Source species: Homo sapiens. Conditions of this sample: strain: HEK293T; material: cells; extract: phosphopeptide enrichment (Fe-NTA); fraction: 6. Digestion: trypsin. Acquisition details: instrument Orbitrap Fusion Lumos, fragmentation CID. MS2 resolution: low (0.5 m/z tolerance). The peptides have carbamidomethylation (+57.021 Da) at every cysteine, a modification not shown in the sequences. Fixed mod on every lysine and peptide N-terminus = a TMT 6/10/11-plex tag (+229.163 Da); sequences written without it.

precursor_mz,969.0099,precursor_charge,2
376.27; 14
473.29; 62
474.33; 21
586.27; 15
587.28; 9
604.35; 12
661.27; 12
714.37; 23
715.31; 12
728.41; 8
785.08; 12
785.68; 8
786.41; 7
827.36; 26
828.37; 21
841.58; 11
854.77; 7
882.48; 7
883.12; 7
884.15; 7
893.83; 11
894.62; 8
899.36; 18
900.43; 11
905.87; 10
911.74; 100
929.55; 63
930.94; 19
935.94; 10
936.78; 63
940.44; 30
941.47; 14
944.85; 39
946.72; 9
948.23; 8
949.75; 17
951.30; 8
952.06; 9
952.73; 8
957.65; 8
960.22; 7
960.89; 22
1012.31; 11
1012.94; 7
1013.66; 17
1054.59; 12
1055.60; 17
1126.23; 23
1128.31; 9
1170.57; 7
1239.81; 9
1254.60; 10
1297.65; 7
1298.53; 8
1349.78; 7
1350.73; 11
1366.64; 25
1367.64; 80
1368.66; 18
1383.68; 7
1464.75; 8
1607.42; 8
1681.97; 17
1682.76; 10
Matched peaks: y1 +K (376.27), y2 +P (473.29), b3 +NLE (586.27), b4 +Q (714.37), b5 +I (827.36), b6 +L (940.44), b7 +N (1054.59), b10 +GGE (1297.65), b11 +S(+79.97) (1464.75), y5-H3PO4 (728.41), y7-H3PO4 (899.36), b11-H3PO4 (1366.64), y2 M+1 (474.33), b4 M+1 (715.31), y7-H3PO4 M+1 (900.43), b6 M+1 (941.47)
Peptide: NLEQILNGGES(+79.97)PK - 99%
Modifications: phosphorylation on S11 | Precursor mass error: -1.0 ppm | Species: Homo sapiens | Precursor neutral mass: 1936.005 Da | Stretches of unproven order: N1-E3, G8-E10